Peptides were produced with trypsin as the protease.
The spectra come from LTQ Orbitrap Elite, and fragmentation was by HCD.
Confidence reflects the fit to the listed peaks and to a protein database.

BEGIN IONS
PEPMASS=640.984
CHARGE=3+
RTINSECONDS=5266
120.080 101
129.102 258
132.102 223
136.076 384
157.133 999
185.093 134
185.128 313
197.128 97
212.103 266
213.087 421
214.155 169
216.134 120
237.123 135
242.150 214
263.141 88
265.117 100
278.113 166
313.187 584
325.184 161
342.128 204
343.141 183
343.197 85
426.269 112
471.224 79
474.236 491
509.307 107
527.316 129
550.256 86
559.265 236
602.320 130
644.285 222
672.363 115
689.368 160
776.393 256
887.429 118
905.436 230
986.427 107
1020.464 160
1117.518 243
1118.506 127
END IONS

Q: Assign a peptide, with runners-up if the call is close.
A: AIQLTYNPDESSKPNMI
Assignment confidence: high, 99%

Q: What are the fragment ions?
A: 132.10: y1; 263.14: y2; 474.24: y4; 689.37: y6; 776.39: y7; 905.44: y8; 1020.46: y9; 1117.52: y10; 559.27: y10++; 185.13: b2; 313.19: b3; 426.27: b4; 527.32: b5; 887.43: y8-H2O; 550.26: y10-H2O++; 509.31: b5-H2O; 672.36: b6-H2O; 157.13: a2; 185.09: int. PD-CO; 212.10: int. NP; 213.09: int. PD; 214.16: int. IQ-CO; 216.13: int. SK; 237.12: int. TY-CO; 242.15: int. IQ; 265.12: int. TY; 278.11: int. YN; 325.18: int. QLT-H2O; 342.13: int. PDE; 343.14: int. PNM; 343.20: int. QLT; 644.29: int. PDESSK; 136.08: immonium Y

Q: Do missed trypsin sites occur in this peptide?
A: None.

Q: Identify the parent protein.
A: Fibrinogen gamma chain (FGG, P02679), residues 89 to 105.

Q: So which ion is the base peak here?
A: The m/z 157.133 peak is a2, meaning the first 2 residues (AI), charge 1+, minus CO.

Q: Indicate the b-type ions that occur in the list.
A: b2, b3, b4 and b5.